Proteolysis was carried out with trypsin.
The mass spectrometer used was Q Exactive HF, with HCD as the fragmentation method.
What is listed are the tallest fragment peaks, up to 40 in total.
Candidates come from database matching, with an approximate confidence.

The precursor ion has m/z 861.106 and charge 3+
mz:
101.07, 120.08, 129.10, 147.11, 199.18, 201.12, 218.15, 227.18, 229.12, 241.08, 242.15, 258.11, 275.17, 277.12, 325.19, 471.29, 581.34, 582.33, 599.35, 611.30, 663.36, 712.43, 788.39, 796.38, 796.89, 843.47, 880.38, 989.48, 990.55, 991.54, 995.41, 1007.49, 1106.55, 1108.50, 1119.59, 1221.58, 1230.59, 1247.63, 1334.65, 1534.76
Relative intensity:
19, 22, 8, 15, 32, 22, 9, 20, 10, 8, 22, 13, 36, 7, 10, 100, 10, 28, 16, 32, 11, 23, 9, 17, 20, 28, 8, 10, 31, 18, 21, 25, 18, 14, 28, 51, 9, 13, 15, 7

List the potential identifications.
- ILNGGAHADSAVDLQEFMIQPVGAK (confidence 99%)

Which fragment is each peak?
101.07  imm Q
120.08  imm F
129.10  y1-H2O
147.11  y1
199.18  a2
201.12  y2-NH3
218.15  y2
227.18  b2
229.12  internal DL
242.15  internal LQ
258.11  internal QE
275.17  y3
277.12  internal EF
325.19  internal QPV
471.29  y5
582.33  y6-NH3
599.35  y6
611.30  b13 2+
663.36  b7
712.43  y7
796.38  b16 2+
796.89  b16 2+ iso1
843.47  y8
989.48  b11-H2O
990.55  y9
1007.49  b11
1106.55  b12
1119.59  y10
1221.58  b13
1247.63  y11
1334.65  b14